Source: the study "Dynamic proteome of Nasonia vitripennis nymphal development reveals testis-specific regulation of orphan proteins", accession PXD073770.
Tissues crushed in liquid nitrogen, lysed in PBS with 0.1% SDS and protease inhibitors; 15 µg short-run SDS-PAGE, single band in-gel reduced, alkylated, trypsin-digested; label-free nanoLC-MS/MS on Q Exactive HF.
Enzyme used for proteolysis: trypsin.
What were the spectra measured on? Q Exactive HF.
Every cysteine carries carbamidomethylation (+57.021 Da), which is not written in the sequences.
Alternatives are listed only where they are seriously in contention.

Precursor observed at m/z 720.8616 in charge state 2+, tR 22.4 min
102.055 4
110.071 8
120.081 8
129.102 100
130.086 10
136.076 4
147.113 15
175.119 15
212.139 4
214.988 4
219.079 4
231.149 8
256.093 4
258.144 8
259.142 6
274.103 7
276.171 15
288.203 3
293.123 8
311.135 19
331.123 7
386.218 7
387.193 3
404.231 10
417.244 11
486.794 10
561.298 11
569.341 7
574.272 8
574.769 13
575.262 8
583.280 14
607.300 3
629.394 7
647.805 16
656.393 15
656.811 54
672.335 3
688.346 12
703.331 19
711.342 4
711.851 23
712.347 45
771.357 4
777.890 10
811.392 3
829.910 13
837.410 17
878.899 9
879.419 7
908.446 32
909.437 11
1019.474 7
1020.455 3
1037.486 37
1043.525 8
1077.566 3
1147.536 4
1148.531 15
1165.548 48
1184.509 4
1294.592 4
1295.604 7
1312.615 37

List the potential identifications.
1. KFQEAFEREEK [near certain, 99%]

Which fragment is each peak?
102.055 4 immonium E
110.071 8 ?
120.081 8 immonium F
129.102 100 y1-H2O+
130.086 10 y1-NH3+
136.076 4 ?
147.113 15 y1+
175.119 15 ?
212.139 4 ?
214.988 4 ?
219.079 4 ?
231.149 8 ?
256.093 4 ?
258.144 8 y2-H2O+
259.142 6 b2-NH3+
274.103 7 ?
276.171 15 b2+
288.203 3 ?
293.123 8 ?
311.135 19 ?
331.123 7 ?
386.218 7 b3-H2O+
387.193 3 ?
404.231 10 b3+
417.244 11 ?
486.794 10 ?
561.298 11 y4+
569.341 7 ?
574.272 8 b9-H2O++
574.769 13 b9-NH3++
575.262 8 ?
583.280 14 b9++
607.300 3 ?
629.394 7 ?
647.805 16 b10++
656.393 15 ?
656.811 54 y10++
672.335 3 y5-H2O+
688.346 12 ?
703.331 19 ?
711.342 4 ?
711.851 23 parent-H2O++
712.347 45 parent-NH3++
771.357 4 ?
777.890 10 ?
811.392 3 ?
829.910 13 ?
837.410 17 y6+
878.899 9 ?
879.419 7 ?
908.446 32 y7+
909.437 11 ?
1019.474 7 y8-H2O+
1020.455 3 y8-NH3+
1037.486 37 y8+
1043.525 8 ?
1077.566 3 ?
1147.536 4 b9-H2O+
1148.531 15 b9-NH3+
1165.548 48 b9+
1184.509 4 ?
1294.592 4 b10+
1295.604 7 y10-NH3+
1312.615 37 y10+

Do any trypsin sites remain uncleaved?
2, C-terminal to K1 and R8.

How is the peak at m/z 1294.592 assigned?
The ion b10+ accounts for m/z 1294.592: the first 10 residues (KFQEAFEREE), charge 1+.

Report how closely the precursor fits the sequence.
Calculated m/z: 720.8595; error: +2.9 ppm.

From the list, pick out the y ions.
y1, y4, y6, y7, y8 and y10.